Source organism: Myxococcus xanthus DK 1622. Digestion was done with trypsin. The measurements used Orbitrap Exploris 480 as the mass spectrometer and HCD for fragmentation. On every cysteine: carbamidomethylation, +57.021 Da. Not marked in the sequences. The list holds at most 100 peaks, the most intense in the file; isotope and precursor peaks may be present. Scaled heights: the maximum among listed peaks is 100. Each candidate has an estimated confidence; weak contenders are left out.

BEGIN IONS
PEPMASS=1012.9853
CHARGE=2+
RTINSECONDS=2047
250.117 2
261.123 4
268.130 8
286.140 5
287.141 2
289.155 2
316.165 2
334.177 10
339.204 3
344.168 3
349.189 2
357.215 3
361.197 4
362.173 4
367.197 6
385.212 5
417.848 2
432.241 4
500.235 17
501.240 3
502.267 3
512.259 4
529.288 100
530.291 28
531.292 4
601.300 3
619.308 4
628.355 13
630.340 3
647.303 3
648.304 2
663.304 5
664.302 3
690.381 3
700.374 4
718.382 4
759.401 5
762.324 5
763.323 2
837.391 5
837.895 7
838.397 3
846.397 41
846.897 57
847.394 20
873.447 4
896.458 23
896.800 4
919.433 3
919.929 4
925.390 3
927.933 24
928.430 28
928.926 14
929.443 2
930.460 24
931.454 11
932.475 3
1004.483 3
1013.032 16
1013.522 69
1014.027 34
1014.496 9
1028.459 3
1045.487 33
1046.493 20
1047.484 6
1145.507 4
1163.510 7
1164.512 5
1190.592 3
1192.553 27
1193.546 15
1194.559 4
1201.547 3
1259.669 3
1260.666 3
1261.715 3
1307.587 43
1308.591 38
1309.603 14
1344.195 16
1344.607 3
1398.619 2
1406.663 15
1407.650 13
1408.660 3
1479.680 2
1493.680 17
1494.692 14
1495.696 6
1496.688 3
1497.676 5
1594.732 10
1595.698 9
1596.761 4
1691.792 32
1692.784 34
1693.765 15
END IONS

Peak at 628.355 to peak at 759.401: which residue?
With a residue mass of 131.040, methionine (M) matches the gap of 131.046.

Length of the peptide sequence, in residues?
The peptide is 18 residues long.

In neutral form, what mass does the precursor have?
2023.956 Da, found by subtracting 1.00728 from the m/z and multiplying the difference by 2.

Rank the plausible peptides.
1. GIYPTSVDFN[Deamidated]GNMVPAWR (very strong)

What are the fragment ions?
361.197: y_2
432.241: y_3
529.288: y_4
628.355: y_5
759.401: y_6
873.447: y_7
930.460: y_8
1045.487: y_9
1192.553: y_10
1307.587: y_11
1406.663: y_12
1493.680: y_13
1594.732: y_14
1691.792: y_15
846.397: y_15++
927.933: y_16++
334.177: b_3
619.308: b_6
718.382: b_7
344.168: y_2-NH3
512.259: y_4-NH3
1028.459: y_9-NH3
837.391: y_15-H2O++
837.895: y_15-NH3++
919.433: y_16-NH3++
316.165: b_3-H2O
601.300: b_6-H2O
700.374: b_7-H2O
690.381: a_7
1004.483: parent-NH3++
261.123: internal-YP
268.130: internal-PTS-H2O
286.140: internal-PTS
362.173: internal-YPT
500.235: internal-PTSVD
647.303: internal-PTSVDF
287.141: internal-PTS isotope
501.240: internal-PTSVD isotope
530.291: y_4 isotope
531.292: y_4 2nd isotope
648.304: internal-PTSVDF isotope
838.397: y_15-NH3++ isotope
846.897: y_15++ isotope
847.394: y_15++ 2nd isotope
919.929: y_16-NH3++ isotope
928.430: y_16++ isotope
928.926: y_16++ 2nd isotope
1046.493: y_9 isotope
1193.546: y_10 isotope
1194.559: y_10 2nd isotope
1308.591: y_11 isotope
1309.603: y_11 2nd isotope
1494.692: y_13 isotope
1495.696: y_13 2nd isotope
1496.688: y_13 3rd isotope
1692.784: y_15 isotope

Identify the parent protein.
Cyclic nucleotide-binding domain protein (MXAN_6248, Q1CYZ6), residues 361 to 378.

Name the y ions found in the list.
y2, y3, y4, y5, y6, y7, y8, y9, y10, y11, y12, y13, y14, y15 and y16.

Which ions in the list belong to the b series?
b3, b6 and b7.